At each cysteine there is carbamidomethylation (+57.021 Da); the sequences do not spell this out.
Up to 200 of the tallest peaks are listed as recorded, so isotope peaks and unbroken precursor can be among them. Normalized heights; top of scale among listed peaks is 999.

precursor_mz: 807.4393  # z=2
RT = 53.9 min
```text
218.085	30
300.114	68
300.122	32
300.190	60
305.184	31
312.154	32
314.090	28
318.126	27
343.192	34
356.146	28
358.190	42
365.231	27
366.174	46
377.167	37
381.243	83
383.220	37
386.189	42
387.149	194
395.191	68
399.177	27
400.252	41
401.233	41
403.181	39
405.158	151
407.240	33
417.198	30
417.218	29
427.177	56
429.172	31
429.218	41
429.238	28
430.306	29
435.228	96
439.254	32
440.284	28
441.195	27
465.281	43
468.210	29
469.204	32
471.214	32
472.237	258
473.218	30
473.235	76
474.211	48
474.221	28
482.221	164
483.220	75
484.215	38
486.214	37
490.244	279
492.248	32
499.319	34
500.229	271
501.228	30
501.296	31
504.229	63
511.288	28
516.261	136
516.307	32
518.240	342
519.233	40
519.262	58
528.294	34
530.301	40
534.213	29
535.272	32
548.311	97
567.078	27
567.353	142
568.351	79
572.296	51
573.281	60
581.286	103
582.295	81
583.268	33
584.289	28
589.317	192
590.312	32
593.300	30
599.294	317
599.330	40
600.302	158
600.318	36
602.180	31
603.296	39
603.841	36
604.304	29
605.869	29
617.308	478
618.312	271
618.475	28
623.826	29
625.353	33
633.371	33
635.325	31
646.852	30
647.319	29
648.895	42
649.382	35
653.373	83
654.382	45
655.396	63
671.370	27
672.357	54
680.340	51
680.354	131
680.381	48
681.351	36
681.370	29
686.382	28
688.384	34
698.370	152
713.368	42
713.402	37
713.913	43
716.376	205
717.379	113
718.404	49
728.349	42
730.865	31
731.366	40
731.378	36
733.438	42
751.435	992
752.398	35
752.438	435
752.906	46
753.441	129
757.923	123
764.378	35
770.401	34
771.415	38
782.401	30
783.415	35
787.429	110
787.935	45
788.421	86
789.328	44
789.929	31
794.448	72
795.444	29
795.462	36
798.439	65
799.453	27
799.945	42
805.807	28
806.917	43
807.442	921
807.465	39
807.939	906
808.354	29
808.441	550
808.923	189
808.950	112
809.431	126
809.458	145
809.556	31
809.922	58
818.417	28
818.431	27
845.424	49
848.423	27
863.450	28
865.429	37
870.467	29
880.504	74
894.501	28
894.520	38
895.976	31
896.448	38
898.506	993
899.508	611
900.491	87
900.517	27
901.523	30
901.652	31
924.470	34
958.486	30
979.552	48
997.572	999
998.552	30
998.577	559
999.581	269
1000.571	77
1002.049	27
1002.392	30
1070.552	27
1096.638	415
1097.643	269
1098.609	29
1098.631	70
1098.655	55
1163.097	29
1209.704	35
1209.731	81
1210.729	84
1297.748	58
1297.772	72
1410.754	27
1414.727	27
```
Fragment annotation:
  300.11 b3-H2O
  300.19 y3-NH3
  318.13 b3
  387.15 b4-H2O
  405.16 b4
  435.23 internal-PSHL
  490.24 a5
  500.23 b5-H2O
  501.23 b5-H2O isotope
  518.24 b5
  548.31 internal-PSHLL
  567.35 y5
  568.35 y5 isotope
  589.32 a6
  599.29 b6-H2O
  600.30 b6-H2O isotope
  617.31 b6
  618.31 b6 isotope
  688.38 a7
  698.37 b7-H2O
  713.40 y13 2+
  716.38 b7
  717.38 b7 isotope
  751.44 y7
  752.44 y7 isotope
  753.44 y7 2nd isotope
  798.44 prec-H2O 2+
  807.44 prec 2+
  807.94 prec 2+ isotope
  808.44 prec 2+ 2nd isotope
  808.95 prec 2+ 3rd isotope
  845.42 b8-H2O
  863.45 b8
  898.51 y8
  899.51 y8 isotope
  900.52 y8 2nd isotope
  901.52 y8 3rd isotope
  997.57 y9
  998.58 y9 isotope
  999.58 y9 2nd isotope
  1096.64 y10
  1097.64 y10 isotope
  1098.66 y10 2nd isotope
  1209.73 y11
  1210.73 y11 isotope
  1410.75 b13
Proposed peptide: TSQ[+0.9840]SLVVFPSHLLGK
Confidence: 0.95
Could also be: n/a
PTMs: deamidation on Q3 | Precursor mass error: -11.4 ppm | Intensity explained: 63% | Bond coverage: 9 of 14 | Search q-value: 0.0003 | Observed mass: 1612.864 Da

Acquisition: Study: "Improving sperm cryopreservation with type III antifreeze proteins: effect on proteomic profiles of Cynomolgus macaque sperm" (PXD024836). Sample conditions: organism: Macaca fascicularis; material: sperm. Digestion protease: trypsin. Spectra from timsTOF Pro.